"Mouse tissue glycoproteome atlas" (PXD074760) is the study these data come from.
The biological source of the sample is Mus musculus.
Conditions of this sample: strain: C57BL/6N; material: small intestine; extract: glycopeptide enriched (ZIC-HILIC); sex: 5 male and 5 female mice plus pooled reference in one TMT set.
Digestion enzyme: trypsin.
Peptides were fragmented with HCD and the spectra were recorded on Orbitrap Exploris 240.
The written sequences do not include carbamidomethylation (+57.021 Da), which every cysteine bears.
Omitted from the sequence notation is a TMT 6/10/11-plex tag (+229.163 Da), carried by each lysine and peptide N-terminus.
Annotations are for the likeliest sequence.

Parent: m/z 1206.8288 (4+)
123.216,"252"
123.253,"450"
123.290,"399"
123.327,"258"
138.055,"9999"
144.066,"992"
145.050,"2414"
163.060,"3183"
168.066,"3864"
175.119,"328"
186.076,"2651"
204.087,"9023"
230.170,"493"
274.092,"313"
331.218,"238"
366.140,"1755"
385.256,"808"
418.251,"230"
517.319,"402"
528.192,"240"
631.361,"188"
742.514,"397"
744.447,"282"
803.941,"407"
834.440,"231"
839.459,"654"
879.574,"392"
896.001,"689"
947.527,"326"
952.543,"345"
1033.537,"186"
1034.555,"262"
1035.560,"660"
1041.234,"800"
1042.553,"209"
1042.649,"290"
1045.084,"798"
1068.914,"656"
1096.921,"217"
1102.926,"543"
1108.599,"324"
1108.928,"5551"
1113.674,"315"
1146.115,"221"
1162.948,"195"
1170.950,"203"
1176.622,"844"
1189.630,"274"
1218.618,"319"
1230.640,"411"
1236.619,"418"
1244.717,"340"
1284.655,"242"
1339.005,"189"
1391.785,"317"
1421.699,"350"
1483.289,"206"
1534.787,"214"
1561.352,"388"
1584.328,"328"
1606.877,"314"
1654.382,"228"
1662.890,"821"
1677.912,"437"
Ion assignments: y1 +R = 175.119, y3 +PL = 385.256, y4 +K = 742.514, y5 +H = 879.574, y7 +AY = 1113.674, y8 +M = 1244.717, y9 +F = 1391.785, y11 +SQ = 1606.877, y11^2+ = 803.941, y12 +A = 1677.912, y12^2+ = 839.459, y13^2+ +I = 896.001, y14^2+ +I = 952.543, y16^2+ +GQ = 1045.084, y18^2+ +SD = 1146.115, y19^2+ +S = 1189.630, b1 +T = 331.218, b2 +S = 418.251, b3 +V = 517.319, b4 +N = 631.361, b5 +L = 744.447, b8 +SSD = 1033.537, b10 +GQ = 1218.618, oxonium HexNAc fragment = 138.055, oxonium HexNAc fragment = 144.066, oxonium HexNAc-2H2O = 168.066, oxonium HexNAc-H2O = 186.076, oxonium HexNAc = 204.087, oxonium HexHexNAc = 366.140, oxonium Hex2HexNAc = 528.192, Y0^3+ = 1041.234, Y1^3+ = 1108.928, Y2^3+ = 1176.622, Y3^3+ = 1230.640, Y4^3+ = 1284.655, Y0^2+ = 1561.352, Y1^2+ = 1662.890, cleaved tag = 230.170
Best candidate: TSVN[+1702.5813]LSSDGQIIASQFMAYHKPLR
Probability correct: 0.90
Modified residues: an N-glycan of composition HexNAc2Hex8 on N4
Molecular formula: C197[13C]8H333N37[15N]2O90S
Monoisotopic mass: 4823.2609 Da
Share of listed intensity explained: 78%
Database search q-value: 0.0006
Taxon: Mus musculus